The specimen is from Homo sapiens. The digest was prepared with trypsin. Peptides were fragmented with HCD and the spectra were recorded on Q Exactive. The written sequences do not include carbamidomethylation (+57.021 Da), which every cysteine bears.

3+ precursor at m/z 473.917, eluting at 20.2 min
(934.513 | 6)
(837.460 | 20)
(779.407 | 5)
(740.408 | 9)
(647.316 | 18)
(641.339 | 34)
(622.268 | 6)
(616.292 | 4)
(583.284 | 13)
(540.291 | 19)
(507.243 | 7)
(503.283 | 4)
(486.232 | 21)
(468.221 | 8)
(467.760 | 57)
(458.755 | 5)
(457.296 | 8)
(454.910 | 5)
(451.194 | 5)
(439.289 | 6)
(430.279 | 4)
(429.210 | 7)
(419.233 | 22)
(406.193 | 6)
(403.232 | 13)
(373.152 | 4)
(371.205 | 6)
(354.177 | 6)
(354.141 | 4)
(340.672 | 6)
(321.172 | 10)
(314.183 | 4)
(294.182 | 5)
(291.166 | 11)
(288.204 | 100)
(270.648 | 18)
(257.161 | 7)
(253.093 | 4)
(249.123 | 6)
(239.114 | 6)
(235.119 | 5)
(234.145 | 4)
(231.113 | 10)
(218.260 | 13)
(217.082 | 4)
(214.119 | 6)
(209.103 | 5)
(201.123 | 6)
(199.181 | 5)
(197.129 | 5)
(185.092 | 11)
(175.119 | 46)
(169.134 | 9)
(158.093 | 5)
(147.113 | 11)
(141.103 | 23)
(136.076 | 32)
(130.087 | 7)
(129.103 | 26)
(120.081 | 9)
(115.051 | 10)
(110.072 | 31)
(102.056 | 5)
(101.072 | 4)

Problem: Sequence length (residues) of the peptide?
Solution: 11 residues in total.

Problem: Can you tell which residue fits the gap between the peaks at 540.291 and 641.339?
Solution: The gap amounts to 101.048; the matching residue is threonine (T) at residue mass 101.048.

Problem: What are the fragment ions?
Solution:
175.12  y1
288.20  y2
403.23  y3
540.29  y4
270.65  y4^2+
641.34  y5
321.17  y5^2+
740.41  y6
837.46  y7
419.23  y7^2+
934.51  y8
467.76  y8^2+
371.21  b2
486.23  b3
583.28  b4
340.67  b5^2+
779.41  b6
158.09  y1-NH3
458.76  y8-H2O^2+
354.18  b2-NH3
468.22  b3-H2O
169.13  PV-CO internal
197.13  PV internal
201.12  VT internal
239.11  TH internal
253.09  HD internal
294.18  PPV internal
354.14  THD internal
647.32  PPVTHD internal
101.07  imm Q
110.07  imm H

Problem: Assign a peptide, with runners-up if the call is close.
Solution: K(gg)QDPPVTHDLR, 0.99

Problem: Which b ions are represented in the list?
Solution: b2, b3, b4, b5 and b6.

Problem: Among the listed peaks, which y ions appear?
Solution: y1, y2, y3, y4, y5, y6, y7 and y8.

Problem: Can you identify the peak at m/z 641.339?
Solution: The ion observed at m/z 641.339 is y5. It represents the last 5 residues (THDLR), charge 1+.